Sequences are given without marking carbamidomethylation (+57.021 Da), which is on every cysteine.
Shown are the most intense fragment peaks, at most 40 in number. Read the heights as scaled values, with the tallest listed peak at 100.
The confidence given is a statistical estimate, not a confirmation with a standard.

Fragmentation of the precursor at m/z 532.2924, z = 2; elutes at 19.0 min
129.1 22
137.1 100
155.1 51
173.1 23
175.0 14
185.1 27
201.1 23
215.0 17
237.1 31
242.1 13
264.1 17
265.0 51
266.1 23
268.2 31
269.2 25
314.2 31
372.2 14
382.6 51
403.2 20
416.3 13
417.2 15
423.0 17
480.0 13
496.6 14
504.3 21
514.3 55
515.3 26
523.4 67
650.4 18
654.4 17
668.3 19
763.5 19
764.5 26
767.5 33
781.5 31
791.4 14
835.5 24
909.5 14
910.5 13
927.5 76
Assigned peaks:
- 155.1: y1
- 654.4: y5
- 767.5: y6
- 927.5: y7
- 668.3: b5
- 781.5: b6
- 909.5: b7
- 137.1: y1-18
- 650.4: b5-18
- 764.5: b6-17
- 523.4: precursor-18(2+)
Best hit: K[+8.0142]CLEELQK[+8.0142]
Posterior probability: 99%
Other contenders: none
Calculated monoisotopic mass: 1062.5714 Da | Precursor error: -1.1 ppm | Explained intensity: 40% | Bond coverage: 6 of 7 | Protein: Proteasome subunit beta type-2 (PSMB2, P49721) | Residues: 162-169 | Organism: Homo sapiens | Residues whose order the peaks leave open: none

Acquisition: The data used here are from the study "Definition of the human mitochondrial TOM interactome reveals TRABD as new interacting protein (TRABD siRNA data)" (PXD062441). The sample material stems from Homo sapiens. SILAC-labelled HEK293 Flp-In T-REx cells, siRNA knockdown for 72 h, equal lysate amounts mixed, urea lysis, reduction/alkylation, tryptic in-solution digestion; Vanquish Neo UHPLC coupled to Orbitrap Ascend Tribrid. The sample: strain: HEK293 Flp-In T-REx; material: whole cell lysate; medium: SILAC DMEM high glucose with 10% dialyzed FBS; time: 72 h after siRNA transfection; silac mix: TRABD siRNA versus non-targeting siRNA. Digestion enzyme: trypsin. How were the spectra acquired? On Orbitrap Ascend, using HCD. Fragments were measured at unit resolution, so match them within 0.5 m/z.